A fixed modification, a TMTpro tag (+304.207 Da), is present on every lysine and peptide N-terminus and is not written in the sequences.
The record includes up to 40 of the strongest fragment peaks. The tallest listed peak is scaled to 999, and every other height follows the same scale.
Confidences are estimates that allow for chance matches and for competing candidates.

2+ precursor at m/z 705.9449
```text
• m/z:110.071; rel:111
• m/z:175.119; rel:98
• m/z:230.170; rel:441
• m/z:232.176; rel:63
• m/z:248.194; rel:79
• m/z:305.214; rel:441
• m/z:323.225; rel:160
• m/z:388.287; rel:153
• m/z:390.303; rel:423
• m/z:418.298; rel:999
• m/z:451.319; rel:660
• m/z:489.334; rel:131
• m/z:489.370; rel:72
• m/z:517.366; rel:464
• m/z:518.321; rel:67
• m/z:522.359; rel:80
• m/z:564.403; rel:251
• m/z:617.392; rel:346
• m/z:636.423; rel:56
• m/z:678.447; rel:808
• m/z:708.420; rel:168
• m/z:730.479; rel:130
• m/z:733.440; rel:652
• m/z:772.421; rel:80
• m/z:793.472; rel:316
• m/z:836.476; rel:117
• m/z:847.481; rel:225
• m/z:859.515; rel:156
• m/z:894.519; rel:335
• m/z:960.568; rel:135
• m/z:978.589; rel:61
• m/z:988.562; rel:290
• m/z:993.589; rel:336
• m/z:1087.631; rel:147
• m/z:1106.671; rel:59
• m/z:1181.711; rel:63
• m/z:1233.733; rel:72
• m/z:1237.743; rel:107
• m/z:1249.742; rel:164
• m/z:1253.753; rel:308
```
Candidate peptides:
- IVTN[Deamidated]NLK | 98%
Modified residues: deamidation on N4
Molecular formula: C51[13C]14H113N11[15N]4O18
Monoisotopic mass: 1409.8739 Da
Bonds covered: 6 of 6
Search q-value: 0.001
Order taken from the database: none
Peak assignments:
* 305.214 = whole tag
* 390.303 = a1
* 418.298 = b1
* 451.319 = y1
* 489.370 = a2
* 517.366 = b2
* 564.403 = y2
* 678.447 = y3
* 733.440 = b4
* 793.472 = y4
* 847.481 = b5
* 894.519 = y5
* 960.568 = b6
* 993.589 = y6

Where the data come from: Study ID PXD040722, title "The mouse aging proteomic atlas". The sample under study is from Mus musculus. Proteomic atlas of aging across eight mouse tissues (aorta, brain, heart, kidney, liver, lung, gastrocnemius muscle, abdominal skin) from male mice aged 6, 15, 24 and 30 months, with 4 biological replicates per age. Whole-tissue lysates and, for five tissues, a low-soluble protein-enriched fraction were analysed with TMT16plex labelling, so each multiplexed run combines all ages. Sample details: strain: C57BL/6J; genotype: wild type; mixed in run: ages 6, 15, 24 and 30 months. Protease for the digest: trypsin. Mass spectrometer: Orbitrap Fusion Lumos.